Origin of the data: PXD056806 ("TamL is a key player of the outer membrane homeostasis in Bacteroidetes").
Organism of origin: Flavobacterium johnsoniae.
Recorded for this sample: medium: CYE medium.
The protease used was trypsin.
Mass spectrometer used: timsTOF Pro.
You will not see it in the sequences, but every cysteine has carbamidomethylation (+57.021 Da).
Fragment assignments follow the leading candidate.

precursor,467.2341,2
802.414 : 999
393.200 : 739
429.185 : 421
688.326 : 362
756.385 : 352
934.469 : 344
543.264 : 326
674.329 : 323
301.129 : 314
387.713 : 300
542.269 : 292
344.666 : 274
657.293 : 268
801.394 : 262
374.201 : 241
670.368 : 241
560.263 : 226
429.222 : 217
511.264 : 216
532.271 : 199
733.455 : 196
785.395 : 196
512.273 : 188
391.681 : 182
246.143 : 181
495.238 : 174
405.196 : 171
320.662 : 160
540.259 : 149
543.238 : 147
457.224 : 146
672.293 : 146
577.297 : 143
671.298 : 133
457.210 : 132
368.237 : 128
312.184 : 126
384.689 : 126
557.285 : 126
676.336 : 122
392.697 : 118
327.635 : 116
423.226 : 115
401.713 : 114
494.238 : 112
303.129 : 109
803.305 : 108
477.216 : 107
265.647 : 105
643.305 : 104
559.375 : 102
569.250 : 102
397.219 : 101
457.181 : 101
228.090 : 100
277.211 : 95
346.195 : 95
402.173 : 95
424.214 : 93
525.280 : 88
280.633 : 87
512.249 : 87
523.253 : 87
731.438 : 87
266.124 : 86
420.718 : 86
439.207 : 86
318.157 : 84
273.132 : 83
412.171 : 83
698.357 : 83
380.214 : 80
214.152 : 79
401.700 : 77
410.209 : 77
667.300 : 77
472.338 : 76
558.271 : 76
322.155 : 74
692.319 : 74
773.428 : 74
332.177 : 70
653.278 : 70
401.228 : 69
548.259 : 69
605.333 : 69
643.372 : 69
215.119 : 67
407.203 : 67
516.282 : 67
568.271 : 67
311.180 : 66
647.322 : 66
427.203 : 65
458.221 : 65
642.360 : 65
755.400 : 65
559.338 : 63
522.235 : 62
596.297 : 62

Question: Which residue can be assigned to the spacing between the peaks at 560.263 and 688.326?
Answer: Gap of 128.063 observed, consistent with residue mass 128.059 for glutamine (Q).

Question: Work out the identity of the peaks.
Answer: 246.143 -> y2 +IN | 374.201 -> y3 +Q | 511.264 -> y4 +H | 674.329 -> y5 +Y | 802.414 -> y6 +K | 401.713 -> y6 2+ | 560.263 -> b4 | 280.633 -> b4 2+ | 688.326 -> b5 +Q | 344.666 -> b5 2+ | 801.394 -> b6 +I | 494.238 -> y4-NH3 | 657.293 -> y5-NH3 | 785.395 -> y6-NH3 | 393.200 -> y6-NH3 2+ | 405.196 -> b3-H2O | 543.238 -> b4-NH3 | 671.298 -> b5-NH3 | 392.697 -> b6-NH3 2+ | 532.271 -> a4 | 458.221 -> parent-H2O 2+ | 429.185 -> int YHQ | 429.222 -> int KYH | 542.269 -> int YHQI | 557.285 -> int KYHQ

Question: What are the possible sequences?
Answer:
- MKYHQIN | confident

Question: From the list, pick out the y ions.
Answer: y2, y3, y4, y5 and y6.

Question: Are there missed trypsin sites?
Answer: Cleavage did not occur after K2; the total is 1.

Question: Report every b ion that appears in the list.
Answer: b4, b5 and b6.

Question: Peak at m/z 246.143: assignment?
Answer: mz=246.143; ion=y2; description=the last 2 residues (IN), charge 1+